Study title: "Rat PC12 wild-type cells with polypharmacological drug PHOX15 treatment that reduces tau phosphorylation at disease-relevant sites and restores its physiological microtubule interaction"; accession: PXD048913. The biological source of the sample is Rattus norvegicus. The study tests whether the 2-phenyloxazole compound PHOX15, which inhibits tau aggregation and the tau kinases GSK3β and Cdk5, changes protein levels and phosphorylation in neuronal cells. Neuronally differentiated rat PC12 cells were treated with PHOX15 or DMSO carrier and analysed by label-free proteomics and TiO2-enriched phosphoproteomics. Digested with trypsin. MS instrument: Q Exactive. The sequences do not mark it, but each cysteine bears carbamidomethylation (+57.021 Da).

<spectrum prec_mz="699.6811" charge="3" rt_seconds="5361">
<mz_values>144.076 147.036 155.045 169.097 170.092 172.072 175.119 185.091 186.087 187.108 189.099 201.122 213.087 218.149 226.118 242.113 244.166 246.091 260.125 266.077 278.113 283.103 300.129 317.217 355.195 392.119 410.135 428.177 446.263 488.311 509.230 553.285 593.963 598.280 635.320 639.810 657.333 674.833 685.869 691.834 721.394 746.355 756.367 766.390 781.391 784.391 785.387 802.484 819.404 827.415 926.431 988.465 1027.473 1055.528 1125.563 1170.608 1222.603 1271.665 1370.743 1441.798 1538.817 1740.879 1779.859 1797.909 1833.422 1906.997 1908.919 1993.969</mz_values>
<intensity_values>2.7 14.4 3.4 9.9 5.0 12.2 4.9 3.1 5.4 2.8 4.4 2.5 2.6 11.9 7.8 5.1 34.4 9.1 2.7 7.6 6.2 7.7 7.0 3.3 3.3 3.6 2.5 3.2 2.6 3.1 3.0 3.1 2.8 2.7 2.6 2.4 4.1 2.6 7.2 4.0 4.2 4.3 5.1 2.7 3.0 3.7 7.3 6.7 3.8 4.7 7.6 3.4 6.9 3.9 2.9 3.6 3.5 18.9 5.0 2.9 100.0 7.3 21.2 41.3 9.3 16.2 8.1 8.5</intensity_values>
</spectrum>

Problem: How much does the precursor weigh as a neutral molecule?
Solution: Neutral mass: 2096.021 Da; formula: (m/z − 1.00728) × 3.

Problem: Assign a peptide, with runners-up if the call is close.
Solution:
1) NGQGSDPAVTYYRLEEVAK (99%)

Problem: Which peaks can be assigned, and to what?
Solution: y2 at 218.149, y3 at 317.217, y4 at 446.263, y9 at 1170.608, y10 at 1271.665, y11 at 1370.743, y11^2+ at 685.869, y12^2+ at 721.394, y13 at 1538.817, y14^2+ at 827.415, y15 at 1740.879, y16 at 1797.909, b2 at 172.072, b3 at 300.129, y2-NH3 at 201.122, y16-H2O at 1779.859, y17-NH3 at 1908.919, b2-NH3 at 155.045, b3-NH3 at 283.103, a2 at 144.076, int(PA) at 169.097, int(DP-CO) at 185.091, int(GQ) at 186.087, int(DP) at 213.087

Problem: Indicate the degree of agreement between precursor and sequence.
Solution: The calculated value is m/z 699.6798, and the resulting error is +1.9 ppm.

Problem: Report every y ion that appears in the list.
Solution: y2, y3, y4, y9, y10, y11, y12, y13, y14, y15 and y16.